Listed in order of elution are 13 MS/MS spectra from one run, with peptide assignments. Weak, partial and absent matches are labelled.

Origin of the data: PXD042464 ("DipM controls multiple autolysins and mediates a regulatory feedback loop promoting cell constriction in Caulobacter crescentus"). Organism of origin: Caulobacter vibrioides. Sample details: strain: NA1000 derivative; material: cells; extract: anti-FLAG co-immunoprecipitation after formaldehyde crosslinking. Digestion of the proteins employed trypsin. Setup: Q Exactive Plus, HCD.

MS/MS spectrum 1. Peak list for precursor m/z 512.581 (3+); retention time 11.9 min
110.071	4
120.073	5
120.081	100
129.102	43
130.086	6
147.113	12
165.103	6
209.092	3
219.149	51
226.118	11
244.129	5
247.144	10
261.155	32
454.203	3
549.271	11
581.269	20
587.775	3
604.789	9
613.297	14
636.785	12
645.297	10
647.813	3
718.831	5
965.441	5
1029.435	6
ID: VFQGERPM[Oxidation]AQDNK
Reliability: 90%
Close rivals: none close
Modified residues: oxidation on M8 | Organism: Caulobacter vibrioides
Fragment matches: {"120.081": "imm F", "129.102": "y1-H2O", "130.086": "y1-NH3", "147.113": "y1", "219.149": "a2", "244.129": "y2-NH3", "247.144": "b2", "261.155": "y2", "549.271": "y10-CH4SO(2+)", "581.269": "y10(2+)", "613.297": "y11-CH4SO(2+)", "636.785": "y11-NH3(2+)", "645.297": "y11(2+)", "718.831": "y12(2+)"}

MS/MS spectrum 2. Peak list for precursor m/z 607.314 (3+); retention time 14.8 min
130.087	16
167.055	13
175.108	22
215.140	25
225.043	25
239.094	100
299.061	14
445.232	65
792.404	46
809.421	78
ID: TTTTTRPATPPANTYAR
Reliability: 60%
Close rivals: none close
Fragment matches: {"175.108": "a2", "445.232": "y8(2+)", "792.404": "y7", "809.421": "y15(2+)"}

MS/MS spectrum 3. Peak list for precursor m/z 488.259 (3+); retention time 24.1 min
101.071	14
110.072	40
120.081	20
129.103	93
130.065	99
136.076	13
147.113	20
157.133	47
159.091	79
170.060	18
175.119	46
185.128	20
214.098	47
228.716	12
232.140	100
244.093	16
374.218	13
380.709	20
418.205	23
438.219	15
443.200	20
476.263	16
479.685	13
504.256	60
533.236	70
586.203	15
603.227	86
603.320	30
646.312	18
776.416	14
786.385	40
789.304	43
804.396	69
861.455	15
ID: KKFDLGQIDADGR
Reliability: 99%
Close rivals: none close
Modified residues: none | Organism: Caulobacter vibrioides
Fragment matches: {"101.071": "imm Q", "120.081": "imm F", "129.103": "b2(2+)", "175.119": "y1", "232.140": "y2", "244.093": "int. ADG", "418.205": "y4", "533.236": "y5", "646.312": "y6"}

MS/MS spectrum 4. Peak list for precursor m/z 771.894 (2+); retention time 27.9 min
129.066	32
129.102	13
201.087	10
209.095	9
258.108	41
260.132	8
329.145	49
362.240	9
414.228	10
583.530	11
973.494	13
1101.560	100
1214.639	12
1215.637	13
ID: GAEALGAETFAYSKK
Reliability: 90%
Close rivals: none close
Modified residues: none | Organism: Caulobacter vibrioides
Fragment matches: {"129.066": "b2", "129.102": "y1-H2O", "201.087": "int. AE", "258.108": "b3", "329.145": "b4", "362.240": "y3", "973.494": "y8", "1101.560": "y10", "1214.639": "y11", "1215.637": "y11 isotope"}

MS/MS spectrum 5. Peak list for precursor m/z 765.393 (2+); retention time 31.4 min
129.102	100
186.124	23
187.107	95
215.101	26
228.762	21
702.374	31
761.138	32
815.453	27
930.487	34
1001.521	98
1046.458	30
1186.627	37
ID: DVEGKADLVEEVAR
Reliability: 90%
Close rivals: none close
Modified residues: none | Organism: Caulobacter vibrioides
Fragment matches: {"186.124": "int. GK", "187.107": "a2", "215.101": "b2", "702.374": "y6", "815.453": "y7", "930.487": "y8", "1001.521": "y9", "1186.627": "y11"}

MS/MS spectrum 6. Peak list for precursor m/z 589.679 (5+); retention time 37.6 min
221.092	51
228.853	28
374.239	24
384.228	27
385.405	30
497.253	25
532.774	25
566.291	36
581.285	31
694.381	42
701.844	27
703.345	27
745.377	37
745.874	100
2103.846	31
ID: GYMTTIHSYTGDQPTLDTMHKDLYR
Reliability: 60%
Close rivals: none close
Fragment matches: {"221.092": "b2", "497.253": "y12(3+)", "566.291": "y4", "694.381": "y5", "745.377": "y12(2+)"}

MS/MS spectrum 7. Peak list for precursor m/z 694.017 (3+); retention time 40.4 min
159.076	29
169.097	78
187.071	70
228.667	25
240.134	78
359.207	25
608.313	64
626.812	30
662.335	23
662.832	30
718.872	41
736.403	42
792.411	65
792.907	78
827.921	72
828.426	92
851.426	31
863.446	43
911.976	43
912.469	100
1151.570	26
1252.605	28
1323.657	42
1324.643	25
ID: ADAPAAFLATGDKDTTVYPR
Reliability: 99%
Close rivals: none close
Modified residues: none | Organism: Caulobacter vibrioides
Fragment matches: {"159.076": "a2", "169.097": "int. AP", "187.071": "b2", "240.134": "int. APA", "608.313": "y17(3+)", "626.812": "y11(2+)", "662.335": "y12(2+)", "662.832": "y12(2+) isotope", "718.872": "y13(2+)", "736.403": "y6", "792.411": "y14(2+)", "792.907": "y14(2+) isotope", "827.921": "y15(2+)", "828.426": "b9", "851.426": "y7", "863.446": "y16(2+)", "911.976": "y17(2+)", "1151.570": "y10", "1252.605": "y11", "1323.657": "y12"}

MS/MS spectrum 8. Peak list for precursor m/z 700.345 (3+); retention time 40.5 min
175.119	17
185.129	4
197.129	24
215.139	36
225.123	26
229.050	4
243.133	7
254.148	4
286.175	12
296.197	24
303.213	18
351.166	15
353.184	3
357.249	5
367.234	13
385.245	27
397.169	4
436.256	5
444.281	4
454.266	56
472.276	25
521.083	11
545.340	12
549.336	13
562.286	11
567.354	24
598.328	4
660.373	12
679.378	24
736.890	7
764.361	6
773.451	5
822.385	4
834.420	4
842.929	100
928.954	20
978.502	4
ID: ELGDPDDARDELIDLEKR
Reliability: 99%
Close rivals: none close
Modified residues: none | Organism: Caulobacter vibrioides
Fragment matches: {"175.119": "y1", "215.139": "a2", "225.123": "b2-H2O", "243.133": "b2", "303.213": "y2", "397.169": "b4-H2O", "545.340": "y4", "660.373": "y5", "679.378": "y11(2+)", "736.890": "y12(2+)", "773.451": "y6", "834.420": "y14-NH3(2+)", "842.929": "y14(2+)", "928.954": "y16(2+)"}

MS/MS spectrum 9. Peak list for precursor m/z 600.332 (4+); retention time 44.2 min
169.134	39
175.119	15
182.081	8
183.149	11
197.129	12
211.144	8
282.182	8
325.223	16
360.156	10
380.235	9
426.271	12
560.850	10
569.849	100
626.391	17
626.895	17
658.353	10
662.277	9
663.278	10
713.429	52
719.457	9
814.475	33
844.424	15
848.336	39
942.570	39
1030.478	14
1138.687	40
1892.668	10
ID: PFDSTNADLSVIPVKTPAELKR
Reliability: 90%
Close rivals: none close
Modified residues: none | Organism: Caulobacter vibrioides
Fragment matches: {"169.134": "int. PV-CO", "175.119": "y1", "183.149": "int. IP-CO", "197.129": "int. PV", "211.144": "int. IP", "325.223": "int. PVK", "360.156": "b3", "380.235": "y10(3+)", "426.271": "int. PVKT", "560.850": "y10-H2O(2+)", "569.849": "y10(2+)", "626.391": "y11(2+)", "626.895": "y11(2+) isotope", "662.277": "b6", "713.429": "y6", "814.475": "y7", "848.336": "b8", "942.570": "y8", "1138.687": "y10"}

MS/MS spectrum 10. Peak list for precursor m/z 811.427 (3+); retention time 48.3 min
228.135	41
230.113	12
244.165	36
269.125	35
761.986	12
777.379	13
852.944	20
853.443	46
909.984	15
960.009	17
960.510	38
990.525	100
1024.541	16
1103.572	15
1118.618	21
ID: AGVSAQTLSEADALKPTFNSLSPK
Reliability: 90%
Close rivals: none close
Modified residues: none | Organism: Caulobacter vibrioides
Fragment matches: {"228.135": "b3", "230.113": "int. QT", "244.165": "y2", "852.944": "y16(2+)", "960.009": "y18(2+)", "960.510": "y18(2+) isotope", "990.525": "y9", "1118.618": "y10"}

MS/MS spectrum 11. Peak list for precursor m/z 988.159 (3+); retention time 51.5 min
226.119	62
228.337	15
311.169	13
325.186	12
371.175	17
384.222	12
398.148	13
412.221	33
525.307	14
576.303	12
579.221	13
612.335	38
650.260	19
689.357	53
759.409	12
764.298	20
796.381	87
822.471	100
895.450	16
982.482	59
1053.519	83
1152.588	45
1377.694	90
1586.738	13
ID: TPNVLSPIPGC[Carbamidomethyl]TYANPQVASVGYTEAGAK
Reliability: 90%
Close rivals: none close
Modified residues: carbamidomethylation on C11 | Organism: Caulobacter vibrioides
Fragment matches: {"226.119": "int. PQ", "311.169": "int. PNV", "325.186": "int. PQV", "384.222": "a4", "412.221": "b4", "525.307": "b5", "576.303": "y6", "579.221": "int. PGC[Carbamidomethyl]TY", "612.335": "b6", "650.260": "int. PGC[Carbamidomethyl]TYA", "689.357": "y14(2+)", "796.381": "y8", "822.471": "b8", "895.450": "y9", "982.482": "y10", "1053.519": "y11", "1152.588": "y12", "1377.694": "y14"}

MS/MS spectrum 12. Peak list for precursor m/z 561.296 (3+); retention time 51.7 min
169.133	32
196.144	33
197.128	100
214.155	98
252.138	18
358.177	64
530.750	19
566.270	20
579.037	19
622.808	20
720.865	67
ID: QLPVLAMVDPDDRGR
Reliability: 90%
Close rivals: none close
Modified residues: none | Organism: Caulobacter vibrioides
Fragment matches: {"169.133": "int. PV-CO", "197.128": "int. PV", "214.155": "a2", "252.138": "y4(2+)", "358.177": "y6(2+)", "530.750": "y9(2+)", "566.270": "y10(2+)", "622.808": "y11(2+)", "720.865": "y13(2+)"}

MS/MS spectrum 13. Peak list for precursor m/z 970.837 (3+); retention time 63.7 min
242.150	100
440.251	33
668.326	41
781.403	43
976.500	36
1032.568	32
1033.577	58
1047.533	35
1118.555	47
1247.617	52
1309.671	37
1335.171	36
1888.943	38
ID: IQPAEGLEAIGATDLAIEAATENEEVKK
Reliability: 60%
Close rivals: none close
Fragment matches: {"242.150": "b2", "976.500": "y8", "1047.533": "y9", "1118.555": "y10", "1247.617": "y11", "1335.171": "y26(2+)", "1888.943": "y18"}